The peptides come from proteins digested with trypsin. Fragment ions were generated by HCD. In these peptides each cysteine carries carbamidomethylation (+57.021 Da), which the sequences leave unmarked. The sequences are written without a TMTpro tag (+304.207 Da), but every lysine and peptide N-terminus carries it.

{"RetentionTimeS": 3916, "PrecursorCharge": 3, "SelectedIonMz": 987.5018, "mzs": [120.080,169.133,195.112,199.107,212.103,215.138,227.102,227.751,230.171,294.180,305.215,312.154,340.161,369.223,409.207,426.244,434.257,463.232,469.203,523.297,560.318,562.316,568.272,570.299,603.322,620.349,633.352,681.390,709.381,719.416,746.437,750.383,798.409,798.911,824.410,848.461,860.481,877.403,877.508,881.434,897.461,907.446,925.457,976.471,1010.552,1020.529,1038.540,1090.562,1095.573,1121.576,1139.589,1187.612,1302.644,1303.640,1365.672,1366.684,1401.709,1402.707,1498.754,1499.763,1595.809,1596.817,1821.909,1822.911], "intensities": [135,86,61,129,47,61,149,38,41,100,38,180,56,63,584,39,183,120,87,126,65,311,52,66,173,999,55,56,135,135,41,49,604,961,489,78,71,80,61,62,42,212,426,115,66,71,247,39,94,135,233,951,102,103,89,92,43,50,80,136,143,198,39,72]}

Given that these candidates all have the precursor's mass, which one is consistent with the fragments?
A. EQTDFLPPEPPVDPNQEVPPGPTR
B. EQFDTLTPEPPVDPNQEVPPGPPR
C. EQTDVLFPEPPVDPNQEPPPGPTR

B = EQFDTLTPEPPVDPNQEVPPGPPR.

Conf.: high
Labelled peaks: 120.080 F immonium, 195.112 internal PP, 199.107 internal TP, 212.103 internal PN, 215.138 internal TL, 227.102 internal PE, 294.180 internal PPV, 305.215 cleaved tag, 312.154 internal PVD, 340.161 internal PNQ, 369.223 y3, 409.207 internal PPVD, 426.244 y4, 434.257 b1, 469.203 internal PNQE, 523.297 y5, 562.316 b2, 568.272 internal PNQEV, 603.322 y6-NH3, 620.349 y6, 681.390 a3, 709.381 b3, 719.416 y7, 798.409 y15++, 798.911 y15++ iso1, 824.410 b4, 848.461 y8, 897.461 a5, 907.446 b5-H2O, 925.457 b5, 1020.529 b6-H2O, 1038.540 b6, 1090.562 y10, 1121.576 b7-H2O, 1139.589 b7, 1187.612 y11, 1302.644 y12, 1303.640 y12 iso1, 1365.672 b9, 1366.684 b9 iso1, 1401.709 y13, 1402.707 y13 iso1, 1498.754 y14, 1499.763 y14 iso1, 1595.809 y15, 1596.817 y15 iso1, 1821.909 y17, 1822.911 y17 iso1